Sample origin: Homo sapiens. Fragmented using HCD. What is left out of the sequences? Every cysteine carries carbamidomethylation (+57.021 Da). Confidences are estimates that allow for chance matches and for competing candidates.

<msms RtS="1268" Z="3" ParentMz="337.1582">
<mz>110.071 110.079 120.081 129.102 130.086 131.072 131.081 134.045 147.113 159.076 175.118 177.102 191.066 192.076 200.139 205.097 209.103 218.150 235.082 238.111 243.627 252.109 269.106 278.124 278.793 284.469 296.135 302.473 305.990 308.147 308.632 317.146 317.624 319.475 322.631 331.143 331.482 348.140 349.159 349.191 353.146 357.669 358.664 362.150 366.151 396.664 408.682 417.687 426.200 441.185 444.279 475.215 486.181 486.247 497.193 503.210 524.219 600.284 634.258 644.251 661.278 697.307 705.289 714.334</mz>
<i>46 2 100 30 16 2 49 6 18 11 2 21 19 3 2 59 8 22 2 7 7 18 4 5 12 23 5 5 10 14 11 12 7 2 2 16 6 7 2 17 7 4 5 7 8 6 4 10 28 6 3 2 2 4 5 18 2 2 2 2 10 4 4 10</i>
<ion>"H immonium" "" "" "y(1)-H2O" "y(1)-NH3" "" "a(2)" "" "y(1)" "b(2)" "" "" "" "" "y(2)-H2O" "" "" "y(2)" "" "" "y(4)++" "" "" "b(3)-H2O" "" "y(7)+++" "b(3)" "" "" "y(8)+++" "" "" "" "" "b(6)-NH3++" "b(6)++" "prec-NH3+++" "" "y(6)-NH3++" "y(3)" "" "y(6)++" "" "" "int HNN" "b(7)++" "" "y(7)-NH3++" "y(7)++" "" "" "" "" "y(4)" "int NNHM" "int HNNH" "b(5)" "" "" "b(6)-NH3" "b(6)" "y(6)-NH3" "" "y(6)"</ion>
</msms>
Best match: SAHNNHMAK, probability 99%
Modified residues: none
Elemental formula: C40H64N16O13S
Monoisotopic mass: 1008.4559 Da
Order taken from the database: none